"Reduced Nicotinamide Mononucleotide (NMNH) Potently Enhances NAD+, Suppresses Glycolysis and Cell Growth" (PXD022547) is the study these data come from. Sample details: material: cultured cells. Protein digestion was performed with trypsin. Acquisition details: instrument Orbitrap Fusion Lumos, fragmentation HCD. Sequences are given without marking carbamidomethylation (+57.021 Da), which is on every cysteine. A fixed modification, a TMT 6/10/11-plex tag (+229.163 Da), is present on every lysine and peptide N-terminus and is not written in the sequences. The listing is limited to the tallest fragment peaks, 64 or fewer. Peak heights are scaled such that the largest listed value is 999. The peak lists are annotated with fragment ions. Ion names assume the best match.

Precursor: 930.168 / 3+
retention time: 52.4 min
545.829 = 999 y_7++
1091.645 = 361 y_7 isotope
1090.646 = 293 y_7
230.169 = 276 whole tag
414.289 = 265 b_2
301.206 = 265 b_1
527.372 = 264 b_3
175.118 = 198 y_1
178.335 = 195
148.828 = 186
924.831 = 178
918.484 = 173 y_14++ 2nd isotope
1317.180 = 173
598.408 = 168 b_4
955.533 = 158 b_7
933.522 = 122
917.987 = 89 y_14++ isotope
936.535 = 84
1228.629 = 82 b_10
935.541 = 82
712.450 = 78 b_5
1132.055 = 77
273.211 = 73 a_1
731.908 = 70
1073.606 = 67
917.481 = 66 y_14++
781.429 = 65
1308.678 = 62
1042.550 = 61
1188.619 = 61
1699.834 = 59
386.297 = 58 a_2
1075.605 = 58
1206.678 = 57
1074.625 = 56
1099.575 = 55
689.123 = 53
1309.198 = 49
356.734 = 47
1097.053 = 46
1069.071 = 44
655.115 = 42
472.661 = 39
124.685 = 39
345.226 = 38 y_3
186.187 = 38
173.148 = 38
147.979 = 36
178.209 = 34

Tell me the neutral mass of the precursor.
2787.482 Da, the result of (m/z minus 1.00728) times 3.

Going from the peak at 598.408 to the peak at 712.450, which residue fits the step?
Taking the difference yields 114.042, in agreement with asparagine (N), residue mass 114.043.

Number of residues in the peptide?
It contains 21 residues.

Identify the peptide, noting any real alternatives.
  ALLANQDSGEVQQDPKYQGLR (99%)